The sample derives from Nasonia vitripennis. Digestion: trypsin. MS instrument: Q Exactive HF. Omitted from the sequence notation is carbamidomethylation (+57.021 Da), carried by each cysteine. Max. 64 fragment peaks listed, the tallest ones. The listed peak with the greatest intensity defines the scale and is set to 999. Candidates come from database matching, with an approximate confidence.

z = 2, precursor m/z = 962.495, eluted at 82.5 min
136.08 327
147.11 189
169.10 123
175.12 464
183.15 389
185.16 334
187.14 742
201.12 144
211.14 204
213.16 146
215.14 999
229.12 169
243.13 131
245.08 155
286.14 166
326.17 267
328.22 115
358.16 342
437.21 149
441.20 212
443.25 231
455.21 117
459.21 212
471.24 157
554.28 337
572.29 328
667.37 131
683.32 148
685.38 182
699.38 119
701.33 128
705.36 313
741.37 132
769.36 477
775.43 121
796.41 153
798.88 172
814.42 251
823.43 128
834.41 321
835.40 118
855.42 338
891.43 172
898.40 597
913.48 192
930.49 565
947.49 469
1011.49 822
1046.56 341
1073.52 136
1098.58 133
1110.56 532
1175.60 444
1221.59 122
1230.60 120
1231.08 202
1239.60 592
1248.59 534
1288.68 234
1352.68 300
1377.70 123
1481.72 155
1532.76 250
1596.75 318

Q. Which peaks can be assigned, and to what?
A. 215.14 b2, 1011.49 y8, 187.14 a2, 898.40 y7, 1239.60 y10, 930.49 precursor-CH4SO^2, 1110.56 y9, 769.36 y6, 947.49 y8-CH4SO, 175.12 y1, 1175.60 y10-CH4SO, 358.16 int. IDE, 1046.56 y9-CH4SO, 855.42 y14^2, 554.28 b5-H2O, 185.16 int. VI-CO, 572.29 b5, 834.41 y7-CH4SO, 1596.75 y13, 705.36 y6-CH4SO, 1352.68 y11, 814.42 b7, 1532.76 y13-CH4SO, 1288.68 y11-CH4SO, 443.25 b4, 913.48 b8, 685.38 b6, 798.88 y13^2, 229.12 int. ID, 471.24 int. LIDE, 245.08 int. DE, 1481.72 y12, 796.41 b7-H2O, 437.21 y3, 213.16 int. VI, 201.12 int. ID-CO, 741.37 y12^2, 243.13 int. EL, 823.43 y14-CH4SO^2, 1221.59 y10-H2O, 328.22 b3

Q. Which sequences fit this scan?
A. TLIDELEVIEGM(ox)KFDR 99%